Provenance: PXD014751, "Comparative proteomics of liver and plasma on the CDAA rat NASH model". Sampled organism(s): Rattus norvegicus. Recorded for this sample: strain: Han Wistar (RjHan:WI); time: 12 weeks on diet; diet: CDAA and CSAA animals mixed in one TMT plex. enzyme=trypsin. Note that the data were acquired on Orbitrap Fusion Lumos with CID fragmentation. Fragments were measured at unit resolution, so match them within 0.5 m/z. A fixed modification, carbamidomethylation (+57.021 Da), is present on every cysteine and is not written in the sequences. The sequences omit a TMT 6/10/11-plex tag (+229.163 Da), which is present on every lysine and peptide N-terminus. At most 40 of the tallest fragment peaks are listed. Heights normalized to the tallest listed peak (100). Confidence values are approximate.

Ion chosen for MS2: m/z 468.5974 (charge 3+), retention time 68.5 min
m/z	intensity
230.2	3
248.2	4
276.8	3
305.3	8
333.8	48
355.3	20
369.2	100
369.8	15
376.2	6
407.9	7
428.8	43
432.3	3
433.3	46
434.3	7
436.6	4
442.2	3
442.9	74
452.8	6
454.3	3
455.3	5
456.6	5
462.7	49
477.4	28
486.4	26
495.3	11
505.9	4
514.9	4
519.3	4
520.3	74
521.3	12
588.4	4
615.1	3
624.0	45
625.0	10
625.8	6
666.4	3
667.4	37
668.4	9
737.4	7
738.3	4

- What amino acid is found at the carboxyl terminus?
  The residue is lysine (K).

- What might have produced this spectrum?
    GAHGGGAFSGK [99%]

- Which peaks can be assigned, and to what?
  248.2: b3++
276.8: b4++
305.3: b5++
333.8: b6++
369.2: b7++
369.8: y5++
376.2: y1
433.3: y2
434.3: y2 M+1
442.9: b8++
455.3: y8++
462.7: precursor-H2O+++
477.4: b9-H2O++ or b3-H2O
486.4: b9++
495.3: b3
520.3: y3
521.3: y3 M+1
666.4: b6
667.4: y4
668.4: y4 M+1
737.4: b7

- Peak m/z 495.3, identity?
  m/z 495.3 is labelled b3, which refers to the first 3 residues (GAH), charge 1+.

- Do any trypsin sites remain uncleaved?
  Zero missed sites.

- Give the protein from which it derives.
  S-adenosylmethionine synthase isoform type-1 (Mat1a, P13444), residues 276 to 286 (shared; other genes: 3).